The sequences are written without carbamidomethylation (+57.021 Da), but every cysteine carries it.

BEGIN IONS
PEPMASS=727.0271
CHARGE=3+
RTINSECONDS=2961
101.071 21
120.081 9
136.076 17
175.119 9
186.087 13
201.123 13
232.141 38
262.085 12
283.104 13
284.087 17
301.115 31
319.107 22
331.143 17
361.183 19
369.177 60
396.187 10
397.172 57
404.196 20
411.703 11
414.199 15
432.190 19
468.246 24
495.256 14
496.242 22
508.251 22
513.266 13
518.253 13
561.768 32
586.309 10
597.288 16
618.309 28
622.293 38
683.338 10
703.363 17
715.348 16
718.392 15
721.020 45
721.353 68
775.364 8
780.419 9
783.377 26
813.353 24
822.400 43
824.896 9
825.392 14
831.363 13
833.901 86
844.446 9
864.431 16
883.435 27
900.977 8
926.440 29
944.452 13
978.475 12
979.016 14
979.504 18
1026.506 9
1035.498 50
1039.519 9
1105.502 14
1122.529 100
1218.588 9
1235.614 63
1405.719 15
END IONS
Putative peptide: QGDLVTCGILSGNKN(deam)FEGRL
P(correct): 45%
Next best: QGDLVTCGILSGN(deam)KNFEGRL, 45%
The fragments leave the site open.
From protein: Iron-responsive element-binding protein 2 (IREB2, P48200)
Location: 598-617
Protein's organism: Homo sapiens
Ions assigned (best match):
978.475	y8
1035.498	y9
518.253	y9++
1122.529	y10
561.768	y10++
1235.614	y11
618.309	y11++
1405.719	y13
703.363	y13++
783.377	y14++
833.901	y15++
883.435	y16++
186.087	b2
301.115	b3
414.199	b4
513.266	b5
831.363	b8
944.452	b9
1105.502	y10-NH3
1218.588	y11-NH3
824.896	y15-H2O++
825.392	y15-NH3++
283.104	b3-H2O
284.087	b3-NH3
396.187	b4-H2O
397.172	b4-NH3
495.256	b5-H2O
496.242	b5-NH3
597.288	b6-NH3
813.353	b8-H2O
926.440	b9-H2O
1039.519	b10-H2O
101.071	a1
721.020	precursor-H2O+++
721.353	precursor-NH3+++
201.123	int(VT)
262.085	int(TC)
319.107	int(TCG)
331.143	int(CGI)
432.190	int(TCGI)
120.081	immonium F

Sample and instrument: Sample organism: Homo sapiens. Experimental condition: strain: Jurkat; extract: K-GG peptide immunoprecipitation; method: SILAC triple labelling (light/medium/heavy), basic reversed-phase fractionation; fraction: basic reversed-phase fraction 1. These are HCD spectra.